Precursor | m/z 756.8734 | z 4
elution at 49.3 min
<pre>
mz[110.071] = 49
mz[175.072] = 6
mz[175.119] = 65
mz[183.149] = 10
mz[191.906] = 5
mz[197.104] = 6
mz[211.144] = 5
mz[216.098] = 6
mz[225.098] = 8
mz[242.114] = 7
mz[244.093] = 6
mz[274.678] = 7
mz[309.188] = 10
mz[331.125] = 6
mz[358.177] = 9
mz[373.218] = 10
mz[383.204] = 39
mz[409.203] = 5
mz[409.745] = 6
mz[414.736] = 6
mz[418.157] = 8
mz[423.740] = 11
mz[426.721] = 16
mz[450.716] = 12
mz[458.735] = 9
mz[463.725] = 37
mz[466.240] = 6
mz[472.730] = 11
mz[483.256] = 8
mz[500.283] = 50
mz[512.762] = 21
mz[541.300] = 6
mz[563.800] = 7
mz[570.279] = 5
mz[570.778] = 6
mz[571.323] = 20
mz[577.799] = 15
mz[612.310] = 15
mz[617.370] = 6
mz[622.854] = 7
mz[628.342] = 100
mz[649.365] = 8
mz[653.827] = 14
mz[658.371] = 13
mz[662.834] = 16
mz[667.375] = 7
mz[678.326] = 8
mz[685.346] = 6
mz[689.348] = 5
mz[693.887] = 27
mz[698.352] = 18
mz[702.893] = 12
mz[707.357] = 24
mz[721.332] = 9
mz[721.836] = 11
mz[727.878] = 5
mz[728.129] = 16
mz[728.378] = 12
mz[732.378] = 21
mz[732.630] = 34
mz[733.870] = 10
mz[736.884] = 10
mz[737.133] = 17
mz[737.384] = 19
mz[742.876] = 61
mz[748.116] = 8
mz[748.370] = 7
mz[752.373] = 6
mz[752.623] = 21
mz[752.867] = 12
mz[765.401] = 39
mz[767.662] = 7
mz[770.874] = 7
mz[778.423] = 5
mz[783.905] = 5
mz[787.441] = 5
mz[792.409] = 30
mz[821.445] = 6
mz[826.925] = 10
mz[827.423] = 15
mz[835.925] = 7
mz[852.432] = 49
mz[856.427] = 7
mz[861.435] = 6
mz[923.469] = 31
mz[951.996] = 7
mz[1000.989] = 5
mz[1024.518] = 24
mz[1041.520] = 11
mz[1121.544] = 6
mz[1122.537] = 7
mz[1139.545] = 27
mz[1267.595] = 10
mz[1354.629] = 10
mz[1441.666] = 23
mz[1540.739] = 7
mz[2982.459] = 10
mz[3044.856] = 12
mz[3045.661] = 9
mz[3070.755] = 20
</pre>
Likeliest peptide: (tmtpro)-SRS(ph)QTPLSTAAVSSQDTASHGAPLDR
P(correct): 0.65
Close rivals: (tmtpro)-S(ph)RSQTPLSTAAVSSQDTASHGAPLDR, 0.35
Same sequence; the site is what is uncertain.
Protein match: Regulating synaptic membrane exocytosis protein 1 (Rims1, Q99NE5)
Neutral mass: 3023.464 Da
Annotation, assuming the first: 628.342 y6; 175.119 y1; 742.876 b11 2+; 500.283 y4; 852.432 y8; 110.071 immonium H; 765.401 y7; 383.204 y7 2+; 463.725 b5-H2O 2+; 732.630 precursor-H3PO4 4+ M+1; 923.469 y9; 792.409 b12 2+; 1139.545 y11; 693.887 b11-H3PO4 2+; 707.357 b10 2+; 1024.518 y10; 1441.666 y14; 732.378 precursor-H3PO4 4+; 512.762 y10 2+; 752.623 precursor-NH3 4+; 571.323 y5; 698.352 b10-H2O 2+; 426.721 y8 2+; 662.834 b9-H2O 2+; 827.423 b13-H2O 2+ M+1; 612.310 b8-H2O 2+; 577.799 b7 2+; 658.371 b10-H3PO4 2+; 752.867 precursor-NH3 4+ M+1; 472.730 b5 2+; 721.836 y14 2+ M+1; 423.740 b5-H3PO4 2+; 373.218 b4-H3PO4 2+; 733.870 b11-H2O 2+; 1267.595 y12; 309.188 b3-H3PO4 2+; 1354.629 y13; 826.925 b13-H2O 2+; 183.149 internal-PL-CO; 358.177 b3 2+; 721.332 y14 2+; 225.098 internal-SH; 483.256 y4-NH3; 418.157 internal-SSQD; 770.874 y15 2+; 1540.739 y15; 951.996 b16-H3PO4 2+; 622.854 b9-H3PO4 2+; 835.925 b13 2+; 274.678 b2 2+; 748.370 y7-NH3; 244.093 internal-QD; 331.125 internal-SQD; 617.370 b3-H3PO4; 1121.544 y11-H2O; 541.300 internal-PLSTAA; 752.373 precursor-H2O 4+; 216.098 internal-SQ; 570.778 y11 2+ M+1; 175.072 internal-SS; 197.104 internal-SH-CO; 1000.989 b16 2+; 211.144 internal-PL; 570.279 y11 2+

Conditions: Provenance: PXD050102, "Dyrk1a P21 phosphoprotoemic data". Species of origin: Mus musculus. Conditions of this sample: material: whole brain; time: postnatal day 21; extract: phosphopeptide immunoaffinity enrichment. The protein sample was treated with trypsin for digestion. Setup: Orbitrap Fusion, HCD.